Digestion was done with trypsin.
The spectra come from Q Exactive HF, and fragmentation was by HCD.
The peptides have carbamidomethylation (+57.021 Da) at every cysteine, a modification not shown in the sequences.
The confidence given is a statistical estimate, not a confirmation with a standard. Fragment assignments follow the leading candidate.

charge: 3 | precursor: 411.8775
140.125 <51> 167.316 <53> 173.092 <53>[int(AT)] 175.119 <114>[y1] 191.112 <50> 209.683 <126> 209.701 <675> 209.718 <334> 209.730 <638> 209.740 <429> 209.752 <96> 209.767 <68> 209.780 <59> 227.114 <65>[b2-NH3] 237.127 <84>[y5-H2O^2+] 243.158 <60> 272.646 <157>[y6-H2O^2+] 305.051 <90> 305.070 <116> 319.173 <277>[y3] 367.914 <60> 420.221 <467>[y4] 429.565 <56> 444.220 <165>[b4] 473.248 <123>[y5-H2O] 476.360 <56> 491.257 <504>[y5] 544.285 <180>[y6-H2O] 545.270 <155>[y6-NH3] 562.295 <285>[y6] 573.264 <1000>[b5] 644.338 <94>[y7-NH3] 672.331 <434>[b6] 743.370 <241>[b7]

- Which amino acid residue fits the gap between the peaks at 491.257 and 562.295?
  The observed gap, 71.038, agrees with the residue mass of alanine (A), 71.037.

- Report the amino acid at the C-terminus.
  Arginine (R).

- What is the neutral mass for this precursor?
  By the relation M = (m/z − 1.00728) × 3, M is 1232.611 Da.

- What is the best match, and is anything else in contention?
  SRAEEVAATGSR, almost certain, 99%

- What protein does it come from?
  WAP four-disulfide core domain protein 1 (Wfdc1, Q9ESH5), residues 39 to 50.

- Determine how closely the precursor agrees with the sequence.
  The calculated m/z is 411.8776, so the error is -0.2 ppm.